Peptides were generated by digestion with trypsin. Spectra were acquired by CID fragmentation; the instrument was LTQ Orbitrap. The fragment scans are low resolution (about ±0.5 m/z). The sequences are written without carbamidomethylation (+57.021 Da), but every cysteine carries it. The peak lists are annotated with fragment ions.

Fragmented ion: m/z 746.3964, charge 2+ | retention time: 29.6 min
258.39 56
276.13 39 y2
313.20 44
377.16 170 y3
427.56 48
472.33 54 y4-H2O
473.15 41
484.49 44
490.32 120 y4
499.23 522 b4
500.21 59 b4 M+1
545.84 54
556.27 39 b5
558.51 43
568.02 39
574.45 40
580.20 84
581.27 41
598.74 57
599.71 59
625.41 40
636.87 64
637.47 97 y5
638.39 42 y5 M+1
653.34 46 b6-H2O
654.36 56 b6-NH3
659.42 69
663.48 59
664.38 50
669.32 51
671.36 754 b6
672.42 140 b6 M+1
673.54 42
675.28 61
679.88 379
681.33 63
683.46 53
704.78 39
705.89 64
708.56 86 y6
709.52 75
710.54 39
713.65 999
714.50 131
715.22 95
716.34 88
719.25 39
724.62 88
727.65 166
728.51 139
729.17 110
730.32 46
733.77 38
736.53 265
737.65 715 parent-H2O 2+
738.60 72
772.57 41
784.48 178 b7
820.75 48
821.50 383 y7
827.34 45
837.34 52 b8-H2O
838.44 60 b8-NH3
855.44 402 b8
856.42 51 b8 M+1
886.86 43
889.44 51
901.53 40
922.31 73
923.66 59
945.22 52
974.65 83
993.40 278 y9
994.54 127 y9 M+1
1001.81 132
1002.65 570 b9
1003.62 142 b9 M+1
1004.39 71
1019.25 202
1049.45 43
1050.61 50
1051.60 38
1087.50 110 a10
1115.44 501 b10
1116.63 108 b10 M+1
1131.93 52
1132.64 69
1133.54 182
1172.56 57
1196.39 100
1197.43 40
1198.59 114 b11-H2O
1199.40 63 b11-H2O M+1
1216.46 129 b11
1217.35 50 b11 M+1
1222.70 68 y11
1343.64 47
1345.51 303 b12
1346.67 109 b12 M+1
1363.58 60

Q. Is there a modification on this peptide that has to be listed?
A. No modifications to list.

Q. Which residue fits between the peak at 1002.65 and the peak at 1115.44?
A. Difference 112.79, in line with leucine or isoleucine (L/I) (residue mass 113.08).

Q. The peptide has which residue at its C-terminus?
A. Lysine, i.e. K.

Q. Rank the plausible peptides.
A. IRNDGDIAFLTEK
Conf.: confident

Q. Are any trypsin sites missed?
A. It contains 1, located after R2.

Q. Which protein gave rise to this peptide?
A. AAA family ATPase (LNN31_14555, A0ABY6HBX7, Acetobacterium wieringae), residues 197 to 209 (other genes whose proteins hold it: 2).